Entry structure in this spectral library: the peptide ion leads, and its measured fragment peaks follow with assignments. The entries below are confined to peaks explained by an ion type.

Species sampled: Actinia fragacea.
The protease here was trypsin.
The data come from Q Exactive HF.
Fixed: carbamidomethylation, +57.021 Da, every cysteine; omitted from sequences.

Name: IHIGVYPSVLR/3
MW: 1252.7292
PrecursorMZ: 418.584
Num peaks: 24
110.071 13 Imm-H
129.102 14 internal GV-CO
136.075 100 Imm-Y
157.097 7 internal GV
158.092 4 y1-NH3
171.112 4 internal IG
175.119 34 y1
185.092 3 internal PS
223.155 7 a2
251.150 32 b2
271.176 7 y2-NH3
284.160 5 internal PSV
286.181 19 y5²⁺
288.202 8 y2
364.233 15 b3
387.271 10 y3
407.239 10 internal HIGV
421.253 15 b4
474.302 41 y4
492.329 14 a5
520.324 32 b5
553.345 14 y5-H2O
571.354 58 y5
683.382 8 b6
Confidence in the match: very strong, 99%

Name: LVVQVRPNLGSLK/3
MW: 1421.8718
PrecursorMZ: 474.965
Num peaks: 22
129.102 35 y1-H2O
130.086 24 y1-NH3
147.112 44 y1
185.164 92 a2
200.138 4 internal VQ-CO
213.159 30 b2
228.133 10 internal VQ
260.196 18 y2
347.227 5 y3
404.248 8 y4
483.301 5 internal VQVR
492.300 12 y9²⁺
547.323 5 y10-H2O²⁺
547.817 6 y10-NH3²⁺
548.317 7 y10-NH3²⁺+i
556.330 26 y10²⁺
596.858 7 y11-H2O²⁺
605.863 100 y11²⁺
655.397 28 y12²⁺
728.424 7 y7
983.590 6 y9
1111.645 5 y10
Confidence in the match: very strong, 99%